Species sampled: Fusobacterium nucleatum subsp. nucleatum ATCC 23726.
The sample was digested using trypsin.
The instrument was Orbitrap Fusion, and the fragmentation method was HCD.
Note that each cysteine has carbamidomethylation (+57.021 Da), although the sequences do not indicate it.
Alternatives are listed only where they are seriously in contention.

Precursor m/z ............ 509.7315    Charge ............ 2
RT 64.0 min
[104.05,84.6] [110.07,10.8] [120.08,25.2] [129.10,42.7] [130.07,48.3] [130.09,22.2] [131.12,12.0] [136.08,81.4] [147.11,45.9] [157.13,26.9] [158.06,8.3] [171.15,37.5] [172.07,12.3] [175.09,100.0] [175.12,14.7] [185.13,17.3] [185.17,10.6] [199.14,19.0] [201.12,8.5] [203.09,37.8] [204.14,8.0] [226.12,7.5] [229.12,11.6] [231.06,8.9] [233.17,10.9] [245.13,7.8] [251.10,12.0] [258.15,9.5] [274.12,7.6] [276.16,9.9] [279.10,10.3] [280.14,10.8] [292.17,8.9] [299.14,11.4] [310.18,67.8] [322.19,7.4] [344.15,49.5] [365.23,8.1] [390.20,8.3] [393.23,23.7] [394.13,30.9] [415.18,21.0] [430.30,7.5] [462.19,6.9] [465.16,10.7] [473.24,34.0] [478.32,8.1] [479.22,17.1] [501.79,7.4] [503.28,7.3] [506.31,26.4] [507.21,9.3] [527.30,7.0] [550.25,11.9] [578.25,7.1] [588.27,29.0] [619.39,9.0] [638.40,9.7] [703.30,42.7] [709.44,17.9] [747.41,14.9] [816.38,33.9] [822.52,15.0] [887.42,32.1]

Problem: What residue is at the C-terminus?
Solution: The residue is lysine (K).

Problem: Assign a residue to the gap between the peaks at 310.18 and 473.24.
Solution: The gap equals 163.06 and corresponds to tyrosine (Y), which has a residue mass of 163.06.

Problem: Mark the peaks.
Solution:
m/z 104.05: imm M
m/z 129.10: y1-H2O
m/z 130.09: y1-NH3
m/z 136.08: imm Y
m/z 147.11: y1
m/z 157.13: AI-CO internal
m/z 175.09: a2
m/z 185.13: AI internal
m/z 201.12: ID-CO internal
m/z 203.09: b2
m/z 229.12: ID internal
m/z 231.06: DD internal
m/z 251.10: DY-CO internal
m/z 279.10: DY internal
m/z 292.17: y2-H2O
m/z 310.18: y2
m/z 344.15: IDD internal
m/z 394.13: DDY internal
m/z 415.18: AIDD internal
m/z 473.24: y3
m/z 507.21: IDDY internal
m/z 588.27: y4
m/z 703.30: y5
m/z 816.38: y6
m/z 887.42: y7

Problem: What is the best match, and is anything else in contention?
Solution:
* MAIDDYYK (prob. 99%)

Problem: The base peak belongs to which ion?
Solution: The identity of the m/z 175.09 peak is a2: the first 2 residues (MA), charge 1+, minus CO.

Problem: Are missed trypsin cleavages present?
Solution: None were missed.

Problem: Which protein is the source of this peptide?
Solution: Uncharacterized protein (HMPREF0397_0962, D5RCM7), residues 64 to 71.

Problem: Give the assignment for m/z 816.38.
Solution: Assignment for m/z 816.38: y6, i.e. the last 6 residues (IDDYYK), charge 1+.